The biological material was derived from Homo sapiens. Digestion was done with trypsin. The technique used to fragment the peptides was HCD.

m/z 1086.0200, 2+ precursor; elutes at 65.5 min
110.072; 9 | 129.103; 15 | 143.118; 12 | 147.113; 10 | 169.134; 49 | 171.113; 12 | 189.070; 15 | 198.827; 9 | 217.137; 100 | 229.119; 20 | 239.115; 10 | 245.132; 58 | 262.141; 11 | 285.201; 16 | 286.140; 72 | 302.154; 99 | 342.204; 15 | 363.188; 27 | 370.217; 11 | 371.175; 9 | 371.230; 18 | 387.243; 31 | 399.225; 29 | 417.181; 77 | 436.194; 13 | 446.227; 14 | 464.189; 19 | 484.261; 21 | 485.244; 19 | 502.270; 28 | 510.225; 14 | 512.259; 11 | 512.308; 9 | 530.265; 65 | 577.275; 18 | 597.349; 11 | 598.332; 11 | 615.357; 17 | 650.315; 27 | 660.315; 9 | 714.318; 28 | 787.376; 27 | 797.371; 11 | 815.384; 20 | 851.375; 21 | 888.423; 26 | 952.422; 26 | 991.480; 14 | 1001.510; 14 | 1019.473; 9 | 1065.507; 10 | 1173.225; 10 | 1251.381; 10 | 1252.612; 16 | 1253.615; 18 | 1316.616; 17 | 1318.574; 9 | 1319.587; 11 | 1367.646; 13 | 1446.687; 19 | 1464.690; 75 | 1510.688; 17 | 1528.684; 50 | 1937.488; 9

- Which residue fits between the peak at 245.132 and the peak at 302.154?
  A gap of 57.022 fits glycine (G), residue mass 57.021.

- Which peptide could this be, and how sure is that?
  IMGLDLPDGGHLTHGFM[Oxidation]TDK (confidence 0.99)

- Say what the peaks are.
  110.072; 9 imm. H | 129.103; 15 y1-H2O | 143.118; 12 ? | 147.113; 10 y1 | 169.134; 49 ? | 171.113; 12 ? | 189.070; 15 ? | 198.827; 9 ? | 217.137; 100 a2 | 229.119; 20 ? | 239.115; 10 ? | 245.132; 58 b2 | 262.141; 11 y2 | 285.201; 16 ? | 286.140; 72 int GLD | 302.154; 99 b3 | 342.204; 15 int LDL | 363.188; 27 y3 | 370.217; 11 ? | 371.175; 9 ? | 371.230; 18 ? | 387.243; 31 ? | 399.225; 29 int GLDL | 417.181; 77 int MGLD | 436.194; 13 ? | 446.227; 14 y4-CH4SO | 464.189; 19 int PDGGH | 484.261; 21 ? | 485.244; 19 ? | 502.270; 28 a5 | 510.225; 14 y4 | 512.259; 11 b5-H2O | 512.308; 9 ? | 530.265; 65 b5 | 577.275; 18 int PDGGHL | 597.349; 11 ? | 598.332; 11 ? | 615.357; 17 ? | 650.315; 27 y6-CH4SO | 660.315; 9 ? | 714.318; 28 y6 | 787.376; 27 y7-CH4SO | 797.371; 11 ? | 815.384; 20 ? | 851.375; 21 y7 | 888.423; 26 y8-CH4SO | 952.422; 26 y8 | 991.480; 14 ? | 1001.510; 14 y9-CH4SO | 1019.473; 9 ? | 1065.507; 10 y9 | 1173.225; 10 ? | 1251.381; 10 ? | 1252.612; 16 y12-CH4SO | 1253.615; 18 y12-CH4SO isotope | 1316.616; 17 y12 | 1318.574; 9 ? | 1319.587; 11 ? | 1367.646; 13 y13-CH4SO | 1446.687; 19 ? | 1464.690; 75 y14-CH4SO | 1510.688; 17 y14-H2O | 1528.684; 50 y14 | 1937.488; 9 ?

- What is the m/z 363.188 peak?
  That's y3 at m/z 363.188, in other words the last 3 residues (TDK), charge 1+.

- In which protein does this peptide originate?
  Serine hydroxymethyltransferase, cytosolic (SHMT1, P34896), residues 138 to 157.

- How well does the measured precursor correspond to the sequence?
  Theoretical m/z = 1086.0166, thus error = +3.1 ppm.